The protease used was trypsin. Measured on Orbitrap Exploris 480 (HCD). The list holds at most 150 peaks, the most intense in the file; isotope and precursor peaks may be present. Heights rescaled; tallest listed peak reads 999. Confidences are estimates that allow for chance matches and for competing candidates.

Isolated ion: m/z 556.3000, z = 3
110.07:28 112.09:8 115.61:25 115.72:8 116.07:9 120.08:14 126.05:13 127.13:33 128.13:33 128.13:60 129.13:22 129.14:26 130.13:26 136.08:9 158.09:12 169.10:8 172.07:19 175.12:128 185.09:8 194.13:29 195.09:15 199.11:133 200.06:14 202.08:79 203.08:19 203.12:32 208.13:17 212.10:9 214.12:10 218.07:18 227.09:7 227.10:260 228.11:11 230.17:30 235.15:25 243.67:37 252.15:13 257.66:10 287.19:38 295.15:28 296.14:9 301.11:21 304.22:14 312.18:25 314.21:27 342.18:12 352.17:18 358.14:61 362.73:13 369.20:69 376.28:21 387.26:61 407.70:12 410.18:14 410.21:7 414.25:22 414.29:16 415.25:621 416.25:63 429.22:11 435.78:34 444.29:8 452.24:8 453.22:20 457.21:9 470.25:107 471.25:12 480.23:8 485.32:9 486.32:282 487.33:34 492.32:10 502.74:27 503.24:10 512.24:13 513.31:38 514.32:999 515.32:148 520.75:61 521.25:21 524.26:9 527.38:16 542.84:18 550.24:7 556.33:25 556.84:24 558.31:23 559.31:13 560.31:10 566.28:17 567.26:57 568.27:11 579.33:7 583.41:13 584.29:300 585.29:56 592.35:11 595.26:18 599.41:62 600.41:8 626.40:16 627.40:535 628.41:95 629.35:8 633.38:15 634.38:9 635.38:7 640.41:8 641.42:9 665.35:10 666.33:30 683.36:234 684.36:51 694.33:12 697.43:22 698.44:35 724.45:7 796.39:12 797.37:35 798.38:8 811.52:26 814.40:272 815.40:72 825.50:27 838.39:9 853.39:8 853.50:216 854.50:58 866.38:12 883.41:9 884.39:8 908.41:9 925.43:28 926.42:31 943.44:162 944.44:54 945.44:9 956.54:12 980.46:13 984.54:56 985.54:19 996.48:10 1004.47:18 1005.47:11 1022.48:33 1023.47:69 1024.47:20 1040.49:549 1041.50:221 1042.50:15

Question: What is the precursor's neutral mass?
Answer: 1665.878 Da; that is (m/z − 1.00728) times 3.

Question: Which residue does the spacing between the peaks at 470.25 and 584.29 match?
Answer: For a gap of 114.04, the match is asparagine (N), with residue mass 114.04.

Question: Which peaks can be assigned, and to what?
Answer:
175.12,y1
312.18,y2
369.20,y3
470.25,y4
584.29,y5
683.36,y6
342.18,y6 2+
814.40,y7
407.70,y7 2+
943.44,y8
1040.49,y9
520.75,y9 2+
287.19,b1
415.25,b2
514.32,b3
627.40,b4
724.45,b5
853.50,b6
984.54,b7
158.09,y1-NH3
295.15,y2-NH3
352.17,y3-NH3
452.24,y4-H2O
453.22,y4-NH3
566.28,y5-H2O
567.26,y5-NH3
665.35,y6-H2O
666.33,y6-NH3
796.39,y7-H2O
797.37,y7-NH3
925.43,y8-H2O
926.42,y8-NH3
1022.48,y9-H2O
1023.47,y9-NH3
512.24,y9-NH3 2+
387.26,a2
486.32,a3
599.41,a4
825.50,a6
956.54,a7
195.09,internal GH
199.11,internal PE-CO
214.12,internal VN
227.10,internal PE
296.14,internal TGH
358.14,internal PEM
410.18,internal NTGH
457.21,internal PEMV
110.07,immonium H
112.09,immonium R-NH3
230.17,intact tag
127.13,reporter ion
128.13,reporter ion
128.13,reporter ion
129.13,reporter ion
129.14,reporter ion
130.13,reporter ion
228.11,internal PE 13C
416.25,b2 13C
471.25,y4 13C
487.33,a3 13C
515.32,b3 13C
521.25,y9 2+ 13C
568.27,y5-NH3 13C
585.29,y5 13C
600.41,a4 13C
628.41,b4 13C
684.36,y6 13C
798.38,y7-NH3 13C
815.40,y7 13C
854.50,b6 13C
944.44,y8 13C
945.44,y8 13C2
985.54,b7 13C
1024.47,y9-NH3 13C
1041.50,y9 13C
1042.50,y9 13C2

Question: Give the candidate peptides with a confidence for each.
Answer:
  [+229.1629]-GQVLPEMVNTGHR | 99%

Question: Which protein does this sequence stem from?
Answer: Cupin (EU348_09015, A0A411DLV4, Chryseobacterium indologenes), residues 111 to 123.